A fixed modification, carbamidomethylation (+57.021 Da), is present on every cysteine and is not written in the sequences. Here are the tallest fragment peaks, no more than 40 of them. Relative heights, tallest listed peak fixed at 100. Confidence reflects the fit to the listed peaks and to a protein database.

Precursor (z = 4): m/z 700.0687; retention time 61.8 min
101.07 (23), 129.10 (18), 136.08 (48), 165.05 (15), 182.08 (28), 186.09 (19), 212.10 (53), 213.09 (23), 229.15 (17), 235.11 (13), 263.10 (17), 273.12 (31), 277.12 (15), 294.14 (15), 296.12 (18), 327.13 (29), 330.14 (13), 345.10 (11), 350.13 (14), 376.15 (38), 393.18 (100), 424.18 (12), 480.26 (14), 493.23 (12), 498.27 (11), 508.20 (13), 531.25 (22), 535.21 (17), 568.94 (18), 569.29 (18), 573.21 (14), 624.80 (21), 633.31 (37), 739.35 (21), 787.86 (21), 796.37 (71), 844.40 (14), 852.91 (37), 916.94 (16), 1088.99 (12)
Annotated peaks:
393.18	y3
796.37	b14++
212.10	internal NP
136.08	Imm-Y
376.15	y3-NH3
633.31	b11++
852.91	b15++
327.13	internal NPD
182.08	y1
101.07	Imm-Q
213.09	internal PD
531.25	b14+++
624.80	b11-NH3++
739.35	b13++
787.86	b14-NH3++
186.09	internal QG
296.12	y2
568.94	b15+++
916.94	b16++
844.40	b15-NH3++
508.20	y4
493.23	b13+++
1088.99	b20++
345.10	internal GGDD
Ranked matches:
1) KPSDEHKTDLNPDNLQGGDDLDPNY - 90%
Modifications: none; Formula: C117H177N33O47; Theoretical neutral mass: 2796.2475 Da; Mass error: -0.6 ppm; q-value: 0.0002; Source protein: Creatine kinase B-type (CKB, P12277); Order not fixed by the main ion series: K1-N11, P12-D13, G17-D20

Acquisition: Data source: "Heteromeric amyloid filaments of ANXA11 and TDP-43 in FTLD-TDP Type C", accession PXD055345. Source species: Homo sapiens. Sample conditions: material: prefrontal cortex, sarkosyl-insoluble filament extract; clinical group: FTLD-TDP type C; extract: sarkosyl-insoluble, chymotrypsin digest; fraction: 1. Digestion: chymotrypsin. Fragment spectra were generated by HCD and measured on Q Exactive Plus.